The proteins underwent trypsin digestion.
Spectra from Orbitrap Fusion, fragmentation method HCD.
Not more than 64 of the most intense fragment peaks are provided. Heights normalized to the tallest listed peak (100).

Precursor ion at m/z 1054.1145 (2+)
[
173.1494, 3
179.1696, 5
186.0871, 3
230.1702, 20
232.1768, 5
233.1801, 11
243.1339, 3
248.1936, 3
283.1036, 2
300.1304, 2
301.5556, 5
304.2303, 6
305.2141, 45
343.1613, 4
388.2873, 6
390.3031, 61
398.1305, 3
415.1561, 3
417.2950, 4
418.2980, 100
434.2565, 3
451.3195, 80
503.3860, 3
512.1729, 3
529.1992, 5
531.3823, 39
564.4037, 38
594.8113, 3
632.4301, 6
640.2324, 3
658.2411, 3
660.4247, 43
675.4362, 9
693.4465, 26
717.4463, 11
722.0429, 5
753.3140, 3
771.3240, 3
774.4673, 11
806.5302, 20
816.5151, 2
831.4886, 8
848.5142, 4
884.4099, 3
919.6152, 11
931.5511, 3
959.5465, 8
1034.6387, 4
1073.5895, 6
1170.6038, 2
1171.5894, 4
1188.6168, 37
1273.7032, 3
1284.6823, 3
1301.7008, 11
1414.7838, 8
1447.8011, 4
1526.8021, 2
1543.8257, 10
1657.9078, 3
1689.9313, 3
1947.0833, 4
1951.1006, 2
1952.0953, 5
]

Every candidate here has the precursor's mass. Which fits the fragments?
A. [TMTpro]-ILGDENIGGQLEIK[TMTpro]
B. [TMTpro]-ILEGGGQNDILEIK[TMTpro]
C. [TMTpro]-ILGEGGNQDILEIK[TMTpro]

B, [TMTpro]-ILEGGGQNDILEIK[TMTpro]. b and y ions with a match: 10 for A, 20 for B and 17 for C.

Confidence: 99%
Ion assignments: 186.0871 internal GQ, 243.1339 internal LE, 300.1304 internal GQN, 305.2141 tag ion, 343.1613 internal NDI, 390.3031 a1, 415.1561 internal GQND, 418.2980 b1, 451.3195 y1, 503.3860 a2, 531.3823 b2, 564.4037 y2, 632.4301 a3, 660.4247 b3, 675.4362 y3-H2O, 693.4465 y3, 717.4463 b4, 774.4673 b5, 806.5302 y4, 831.4886 b6, 919.6152 y5, 931.5511 a7, 959.5465 b7, 1034.6387 y6, 1073.5895 b8, 1170.6038 b9-H2O, 1171.5894 b9-NH3, 1188.6168 b9, 1273.7032 a10, 1284.6823 b10-NH3, 1301.7008 b10, 1414.7838 b11, 1447.8011 y11, 1526.8021 b12-NH3, 1543.8257 b12, 1689.9313 y13